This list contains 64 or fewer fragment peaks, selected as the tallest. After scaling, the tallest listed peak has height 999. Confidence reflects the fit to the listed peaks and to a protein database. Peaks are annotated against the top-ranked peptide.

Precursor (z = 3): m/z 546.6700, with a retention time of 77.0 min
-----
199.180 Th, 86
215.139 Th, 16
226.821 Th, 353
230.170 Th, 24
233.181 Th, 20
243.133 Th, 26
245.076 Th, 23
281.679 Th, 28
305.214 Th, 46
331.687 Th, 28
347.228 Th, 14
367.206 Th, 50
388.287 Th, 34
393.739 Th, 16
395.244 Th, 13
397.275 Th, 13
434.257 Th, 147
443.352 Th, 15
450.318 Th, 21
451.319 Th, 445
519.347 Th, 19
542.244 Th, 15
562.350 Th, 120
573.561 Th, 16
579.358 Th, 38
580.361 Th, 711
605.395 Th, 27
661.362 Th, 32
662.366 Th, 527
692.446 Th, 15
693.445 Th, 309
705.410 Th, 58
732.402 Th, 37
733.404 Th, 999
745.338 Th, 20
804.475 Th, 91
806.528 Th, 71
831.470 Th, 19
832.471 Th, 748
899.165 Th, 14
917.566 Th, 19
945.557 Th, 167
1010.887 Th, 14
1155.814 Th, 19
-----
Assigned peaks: 451.32 is y1, 580.36 is y2, 693.45 is y3, 347.23 is y3(2+), 806.53 is y4, 434.26 is b1, 662.37 is b3, 733.40 is b4, 832.47 is b5, 945.56 is b6, 562.35 is y2-H2O, 281.68 is y2-H2O(2+), 519.35 is a2, 705.41 is a4, 804.48 is a5, 917.57 is a6, 215.14 is int(IE-CO), 243.13 is int(IE), 305.21 is whole tag
Assignment: (tmtpro)-EIDAVLIEK(tmtpro), probability 99%
Elemental formula: C62[13C]14H130N12[15N]4O22
Calculated monoisotopic mass: 1636.9897 Da
Matched intensity: 83%
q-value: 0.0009
Protein match: Metallopeptidase (Bd3547, Q6MHJ4)
Location: 355-363
Observed mass: 1636.988 Da
Residues the ladder does not order: I2-D3

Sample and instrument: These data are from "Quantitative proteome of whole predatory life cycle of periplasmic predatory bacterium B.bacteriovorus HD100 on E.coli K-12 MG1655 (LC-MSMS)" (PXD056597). The sample was obtained from Bdellovibrio bacteriovorus HD100. The sample: strain: HD100 and K-12 MG1655; material: cell pellet; genotype: wild type; medium: Ca/HEPES buffer. Peptides were produced with trypsin as the protease. The peptides were measured on Orbitrap Fusion Lumos.